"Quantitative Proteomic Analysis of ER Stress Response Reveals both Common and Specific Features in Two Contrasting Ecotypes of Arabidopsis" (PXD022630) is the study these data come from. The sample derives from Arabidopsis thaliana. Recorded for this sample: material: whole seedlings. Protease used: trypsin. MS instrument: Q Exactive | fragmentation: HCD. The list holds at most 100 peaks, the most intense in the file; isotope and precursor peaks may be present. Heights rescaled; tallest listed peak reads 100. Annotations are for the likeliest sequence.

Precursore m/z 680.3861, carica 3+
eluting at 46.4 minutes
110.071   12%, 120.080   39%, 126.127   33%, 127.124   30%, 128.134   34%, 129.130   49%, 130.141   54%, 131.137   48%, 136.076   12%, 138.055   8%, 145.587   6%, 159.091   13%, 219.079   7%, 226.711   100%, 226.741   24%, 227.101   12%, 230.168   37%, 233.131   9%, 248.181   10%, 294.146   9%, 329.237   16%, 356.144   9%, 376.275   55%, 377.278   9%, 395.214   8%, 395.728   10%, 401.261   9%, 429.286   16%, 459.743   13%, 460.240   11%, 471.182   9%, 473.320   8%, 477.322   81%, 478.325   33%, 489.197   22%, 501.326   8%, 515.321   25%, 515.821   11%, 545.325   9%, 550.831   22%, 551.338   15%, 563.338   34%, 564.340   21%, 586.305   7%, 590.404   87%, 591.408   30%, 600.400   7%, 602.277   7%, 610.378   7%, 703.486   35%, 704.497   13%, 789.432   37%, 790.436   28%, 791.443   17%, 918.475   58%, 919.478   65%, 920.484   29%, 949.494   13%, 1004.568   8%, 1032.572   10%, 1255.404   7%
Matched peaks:
ion	m/z
y1+ +K(tmt)	376.275
y2+ +T	477.322
y3+ +L	590.404
y4+ +I	703.486
b1+ +(tmt)-V	329.237
b3+ +FS	563.338
b5+ +PE	789.432
b6+ +E	918.475
b3-H2O+	545.325
int. AM(ox)	219.079
int. PE	227.101
int. PEE	356.144
F immonium	120.080
cleaved tag	230.168
reporter	126.127
reporter	127.124
reporter	128.134
reporter	129.130
reporter	130.141
reporter	131.137
y1+ 13C	377.278
y2+ 13C	478.325
b3+ 13C	564.340
y3+ 13C	591.408
y4+ 13C	704.497
b5+ 13C	790.436
b5+ 13C2	791.443
b6+ 13C	919.478
b6+ 13C2	920.484
Best match: (tmt)-VFSPEEISAM(ox)ILTK(tmt)
Conf.: 0.99
Also possible: nothing close
Chemical formula: C87[13C]8H157N17[15N]2O27S
Precursor error: -3.0 ppm